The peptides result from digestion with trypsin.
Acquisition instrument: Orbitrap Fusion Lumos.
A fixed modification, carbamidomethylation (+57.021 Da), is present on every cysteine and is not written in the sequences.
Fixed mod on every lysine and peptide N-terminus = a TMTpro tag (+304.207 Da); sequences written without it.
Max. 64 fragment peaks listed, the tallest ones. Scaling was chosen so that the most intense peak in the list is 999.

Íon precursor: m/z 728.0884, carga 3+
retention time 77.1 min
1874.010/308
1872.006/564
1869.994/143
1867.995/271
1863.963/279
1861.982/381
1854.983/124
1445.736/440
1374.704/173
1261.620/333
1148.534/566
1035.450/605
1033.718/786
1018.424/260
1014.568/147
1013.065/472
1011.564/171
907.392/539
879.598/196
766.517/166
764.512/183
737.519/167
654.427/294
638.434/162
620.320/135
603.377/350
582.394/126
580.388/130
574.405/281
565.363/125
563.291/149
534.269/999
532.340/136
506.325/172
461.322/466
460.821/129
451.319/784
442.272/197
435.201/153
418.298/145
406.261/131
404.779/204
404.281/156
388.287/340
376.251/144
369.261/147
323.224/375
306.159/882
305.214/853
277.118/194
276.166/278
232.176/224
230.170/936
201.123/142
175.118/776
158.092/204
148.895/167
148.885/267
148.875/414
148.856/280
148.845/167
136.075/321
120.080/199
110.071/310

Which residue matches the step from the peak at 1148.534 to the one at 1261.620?
The separation is 113.086, consistent with leucine or isoleucine (L/I) at residue mass 113.084.

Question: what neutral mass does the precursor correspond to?
2181.243 Da, i.e. (m/z − 1.00728) × 3.

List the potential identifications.
* KALLIQGSNDVEMR | 0.99

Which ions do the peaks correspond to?
y1-NH3 = 158.092 | y1 = 175.118 | intact tag = 305.214 | y2 = 306.159 | b1²⁺ = 369.261 | b2²⁺ = 404.779 | y3 = 435.201 | b3²⁺ = 461.322 | y4 = 534.269 | b5²⁺ = 574.405 | b6²⁺ = 638.434 | b1 = 737.519 | y8 = 907.392 | y9-NH3 = 1018.424 | y9 = 1035.450 | y10 = 1148.534 | y11 = 1261.620 | y12 = 1374.704 | y13 = 1445.736